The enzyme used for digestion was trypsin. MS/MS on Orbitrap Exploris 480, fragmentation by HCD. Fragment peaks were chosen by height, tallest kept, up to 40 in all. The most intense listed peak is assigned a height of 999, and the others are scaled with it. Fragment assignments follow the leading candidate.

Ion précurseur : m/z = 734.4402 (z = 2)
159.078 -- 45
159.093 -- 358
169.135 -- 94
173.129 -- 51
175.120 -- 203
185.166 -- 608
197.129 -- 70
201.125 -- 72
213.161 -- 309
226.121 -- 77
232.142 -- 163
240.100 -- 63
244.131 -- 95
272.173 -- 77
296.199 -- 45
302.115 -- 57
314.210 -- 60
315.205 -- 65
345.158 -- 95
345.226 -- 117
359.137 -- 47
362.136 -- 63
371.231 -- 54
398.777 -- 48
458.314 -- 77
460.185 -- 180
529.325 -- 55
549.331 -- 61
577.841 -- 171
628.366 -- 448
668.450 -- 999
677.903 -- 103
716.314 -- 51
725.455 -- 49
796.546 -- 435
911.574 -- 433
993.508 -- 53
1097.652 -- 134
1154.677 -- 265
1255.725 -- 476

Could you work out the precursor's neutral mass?
1466.866 Da, which is the difference m/z − 1.00728 multiplied by 2.

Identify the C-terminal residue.
R = arginine.

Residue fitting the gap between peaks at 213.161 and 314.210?
They sit 101.049 apart, and that matches threonine (T) (residue mass 101.048).

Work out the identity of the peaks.
| m/z | ion |
|---|---|
| 175.12 | y_1 |
| 232.14 | y_2 |
| 345.23 | y_3 |
| 458.31 | y_4 |
| 668.45 | y_6 |
| 796.55 | y_7 |
| 398.78 | y_7++ |
| 911.57 | y_8 |
| 1097.65 | y_9 |
| 549.33 | y_9++ |
| 1154.68 | y_10 |
| 577.84 | y_10++ |
| 1255.73 | y_11 |
| 628.37 | y_11++ |
| 677.90 | y_12++ |
| 213.16 | b_2 |
| 314.21 | b_3 |
| 371.23 | b_4 |
| 296.20 | b_3-H2O |
| 185.17 | a_2 |
| 159.08 | internal TG |
| 173.13 | internal VT-CO |
| 201.13 | internal VT |
| 244.13 | internal DK |
| 302.12 | internal WD |
| 345.16 | internal TGW |
| 359.14 | internal GWD |
| 460.19 | internal TGWD |
| 159.09 | imm. W |

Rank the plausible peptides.
1) LVTGWDKPIIIGR (confidence 99%)

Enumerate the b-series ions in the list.
b2, b3 and b4.

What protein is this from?
Isocitrate dehydrogenase [NADP] (692823, Q2F681), residues 119 to 131 (not unique: other genes encoding it, 1).